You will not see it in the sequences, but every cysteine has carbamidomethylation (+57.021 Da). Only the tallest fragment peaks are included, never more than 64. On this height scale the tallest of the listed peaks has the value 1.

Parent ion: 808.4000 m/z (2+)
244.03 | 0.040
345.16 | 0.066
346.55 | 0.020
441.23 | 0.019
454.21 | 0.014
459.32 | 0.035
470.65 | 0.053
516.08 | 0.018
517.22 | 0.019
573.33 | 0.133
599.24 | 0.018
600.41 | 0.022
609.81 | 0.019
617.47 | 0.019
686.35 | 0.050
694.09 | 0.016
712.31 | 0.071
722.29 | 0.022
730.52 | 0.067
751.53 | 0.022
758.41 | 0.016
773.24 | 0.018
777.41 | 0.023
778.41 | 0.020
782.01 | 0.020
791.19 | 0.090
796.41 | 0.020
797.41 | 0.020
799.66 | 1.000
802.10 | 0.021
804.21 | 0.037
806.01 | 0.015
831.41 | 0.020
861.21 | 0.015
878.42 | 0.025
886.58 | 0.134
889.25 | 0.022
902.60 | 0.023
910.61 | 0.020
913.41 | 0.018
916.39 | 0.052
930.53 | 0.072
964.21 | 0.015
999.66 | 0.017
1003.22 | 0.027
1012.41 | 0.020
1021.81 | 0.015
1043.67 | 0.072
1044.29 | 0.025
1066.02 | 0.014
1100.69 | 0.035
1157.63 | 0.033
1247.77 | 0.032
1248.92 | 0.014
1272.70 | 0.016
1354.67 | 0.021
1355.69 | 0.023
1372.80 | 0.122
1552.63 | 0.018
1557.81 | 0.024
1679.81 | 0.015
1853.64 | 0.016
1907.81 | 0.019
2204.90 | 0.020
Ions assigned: 799.66 is parent-H2O^2, 886.58 is y8, 573.33 is y5, 1372.80 is b13, 930.53 is b9, 1043.67 is b10, 712.31 is b7-H2O, 730.52 is b7, 345.16 is y3, 686.35 is y6, 1100.69 is y10, 459.32 is y4, 1157.63 is b11, 1247.77 is y11, 1355.69 is b13-NH3, 902.60 is a9, 600.41 is b6-NH3, 1354.67 is b13-H2O, 797.41 is y7-H2O, 1248.92 is y11+i
Peptide matches:
- DGPVFTLAELNNTPK (prob. 99%)
Matched intensity: 67%
Measured neutral mass: 1614.785 Da

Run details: The biological source of the sample is Desulfonema magnum str. Montpellier. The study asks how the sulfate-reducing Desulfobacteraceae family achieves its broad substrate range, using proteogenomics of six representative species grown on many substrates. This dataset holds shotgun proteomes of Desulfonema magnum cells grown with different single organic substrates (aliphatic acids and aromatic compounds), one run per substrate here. Sample conditions: material: cells; medium: propionate; extract: whole-cell lysate, in-solution tryptic digest (shotgun). Enzyme: trypsin. The instrument was Bruker Daltonics amaZon series. Low-resolution MS/MS; allow 0.5 m/z on fragment masses.